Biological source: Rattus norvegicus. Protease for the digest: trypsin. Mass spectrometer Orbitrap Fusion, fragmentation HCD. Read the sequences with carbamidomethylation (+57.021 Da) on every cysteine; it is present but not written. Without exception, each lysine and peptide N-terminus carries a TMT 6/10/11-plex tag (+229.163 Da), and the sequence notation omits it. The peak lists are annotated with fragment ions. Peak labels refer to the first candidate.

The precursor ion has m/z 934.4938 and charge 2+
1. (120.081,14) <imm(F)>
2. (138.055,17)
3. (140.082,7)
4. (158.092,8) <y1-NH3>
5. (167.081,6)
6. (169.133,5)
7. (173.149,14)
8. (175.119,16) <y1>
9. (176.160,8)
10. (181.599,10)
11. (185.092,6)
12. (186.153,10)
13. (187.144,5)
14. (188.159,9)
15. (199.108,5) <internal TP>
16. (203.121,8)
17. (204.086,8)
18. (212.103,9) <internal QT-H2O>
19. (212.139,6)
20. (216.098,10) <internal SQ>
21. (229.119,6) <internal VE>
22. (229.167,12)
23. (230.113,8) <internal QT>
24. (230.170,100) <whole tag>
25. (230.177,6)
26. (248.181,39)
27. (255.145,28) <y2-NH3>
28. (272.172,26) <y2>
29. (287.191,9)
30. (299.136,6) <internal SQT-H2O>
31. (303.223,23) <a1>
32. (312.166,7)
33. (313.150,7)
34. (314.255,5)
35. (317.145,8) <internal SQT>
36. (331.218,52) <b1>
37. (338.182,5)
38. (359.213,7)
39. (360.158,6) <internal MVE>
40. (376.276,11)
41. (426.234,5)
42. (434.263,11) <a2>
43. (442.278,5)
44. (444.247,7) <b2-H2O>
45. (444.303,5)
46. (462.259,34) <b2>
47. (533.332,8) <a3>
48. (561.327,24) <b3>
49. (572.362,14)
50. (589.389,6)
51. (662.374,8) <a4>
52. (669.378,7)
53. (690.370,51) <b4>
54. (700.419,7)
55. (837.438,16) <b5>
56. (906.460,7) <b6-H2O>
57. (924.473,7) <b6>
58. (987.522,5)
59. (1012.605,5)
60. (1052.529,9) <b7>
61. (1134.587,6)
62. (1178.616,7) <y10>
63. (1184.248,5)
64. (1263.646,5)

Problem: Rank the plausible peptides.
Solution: TMVEFSQTQTLTPR
Estimated confidence: secure
Runners-up: none

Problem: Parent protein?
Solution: Tetratricopeptide repeat protein 38 (Ttc38, D4ACL2), residues 138 to 151.

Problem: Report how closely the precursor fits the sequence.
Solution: The calculated m/z is 934.4929, so the error is +1.0 ppm.